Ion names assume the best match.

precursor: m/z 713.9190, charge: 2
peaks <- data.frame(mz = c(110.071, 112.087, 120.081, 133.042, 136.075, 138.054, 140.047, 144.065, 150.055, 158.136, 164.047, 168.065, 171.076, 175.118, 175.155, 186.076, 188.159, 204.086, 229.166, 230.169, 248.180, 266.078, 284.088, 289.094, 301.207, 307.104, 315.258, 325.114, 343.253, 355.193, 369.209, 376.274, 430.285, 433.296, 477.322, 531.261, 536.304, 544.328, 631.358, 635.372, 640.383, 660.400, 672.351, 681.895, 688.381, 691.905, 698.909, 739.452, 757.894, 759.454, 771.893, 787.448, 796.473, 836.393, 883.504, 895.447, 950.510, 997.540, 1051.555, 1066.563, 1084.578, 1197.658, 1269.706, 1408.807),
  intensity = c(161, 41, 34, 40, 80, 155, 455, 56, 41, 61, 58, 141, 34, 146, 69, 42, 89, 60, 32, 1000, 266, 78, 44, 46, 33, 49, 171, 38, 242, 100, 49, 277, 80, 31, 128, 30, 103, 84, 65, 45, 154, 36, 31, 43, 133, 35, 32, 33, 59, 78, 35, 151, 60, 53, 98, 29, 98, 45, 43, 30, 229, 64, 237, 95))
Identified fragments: 230.17 is intact tag, 376.27 is y1, 343.25 is b1, 1084.58 is y8, 315.26 is a1, 640.38 is y3, 787.45 is b6, 688.38 is b5, 477.32 is y2, 950.51 is b7, 883.50 is y6, 544.33 is b3, 136.08 is imm. Y, 430.29 is b2, 759.45 is a6, 631.36 is b4, 796.47 is y5, 997.54 is y7, 1051.56 is b8, 739.45 is y4, 1066.56 is y8-H2O
Rank 1: [TMT6plex]-LSNSGVYTK[TMT6plex]
Chance of being right: 99%
Formula: C58[13C]8H109N13[15N]2O19; Theoretical neutral mass: 1425.8233 Da; Intensity explained: 49%; From protein: Integrin beta (NEMVEDRAFT_v1g91193, A7RRW0); Location: 254-262; Species: Nematostella vectensis; Termini: one end was not made by the enzyme

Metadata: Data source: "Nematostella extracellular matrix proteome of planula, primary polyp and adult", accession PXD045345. The specimen is from Nematostella vectensis. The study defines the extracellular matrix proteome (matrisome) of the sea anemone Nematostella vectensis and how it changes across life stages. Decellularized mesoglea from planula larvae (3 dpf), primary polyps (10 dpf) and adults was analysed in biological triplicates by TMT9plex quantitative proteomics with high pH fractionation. Digested with trypsin. Instrument: Q Exactive.